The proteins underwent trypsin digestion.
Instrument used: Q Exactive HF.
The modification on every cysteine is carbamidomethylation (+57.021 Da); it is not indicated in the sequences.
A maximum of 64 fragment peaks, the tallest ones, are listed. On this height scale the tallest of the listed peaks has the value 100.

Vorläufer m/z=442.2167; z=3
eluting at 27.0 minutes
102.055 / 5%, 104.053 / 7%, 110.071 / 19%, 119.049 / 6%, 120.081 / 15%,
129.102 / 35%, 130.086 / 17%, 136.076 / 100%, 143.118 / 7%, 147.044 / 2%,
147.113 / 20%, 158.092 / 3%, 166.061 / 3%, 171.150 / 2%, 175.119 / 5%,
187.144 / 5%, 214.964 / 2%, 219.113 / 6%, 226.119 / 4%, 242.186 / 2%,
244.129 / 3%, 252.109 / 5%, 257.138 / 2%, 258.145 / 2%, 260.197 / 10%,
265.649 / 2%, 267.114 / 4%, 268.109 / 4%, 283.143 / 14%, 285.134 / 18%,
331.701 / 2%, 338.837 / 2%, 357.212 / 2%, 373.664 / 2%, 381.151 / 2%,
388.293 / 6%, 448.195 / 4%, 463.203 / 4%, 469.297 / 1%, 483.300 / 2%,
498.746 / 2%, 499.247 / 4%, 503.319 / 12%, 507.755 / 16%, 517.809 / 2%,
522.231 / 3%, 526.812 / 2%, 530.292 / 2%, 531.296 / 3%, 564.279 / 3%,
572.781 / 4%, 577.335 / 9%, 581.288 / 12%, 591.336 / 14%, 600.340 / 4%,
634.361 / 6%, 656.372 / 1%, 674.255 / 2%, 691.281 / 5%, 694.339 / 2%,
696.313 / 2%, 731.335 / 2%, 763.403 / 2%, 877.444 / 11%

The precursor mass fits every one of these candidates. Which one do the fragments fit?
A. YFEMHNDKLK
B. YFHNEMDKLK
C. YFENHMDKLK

B: YFHNEMDKLK. b and y ions matched to peaks: 6 for A, 11 for B and 8 for C.

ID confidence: 0.99
Matched peaks:
102.06 → immonium E
104.05 → immonium M
110.07 → immonium H
120.08 → immonium F
129.10 → y1-H2O
130.09 → y1-NH3
136.08 → immonium Y
147.11 → y1
242.19 → y2-H2O
244.13 → internal DK
252.11 → internal HN
257.14 → internal FH-CO
260.20 → y2
283.14 → a2
285.13 → internal FH
338.84 → y8(3+)
357.21 → internal DKL
381.15 → internal HNE
388.29 → y3
448.20 → b3
498.75 → y8-H2O(2+)
499.25 → y8-NH3(2+)
503.32 → y4
507.76 → y8(2+)
572.78 → y9-NH3(2+)
581.29 → y9(2+)
634.36 → y5
674.26 → b5-NH3
691.28 → b5
763.40 → y6
877.44 → y7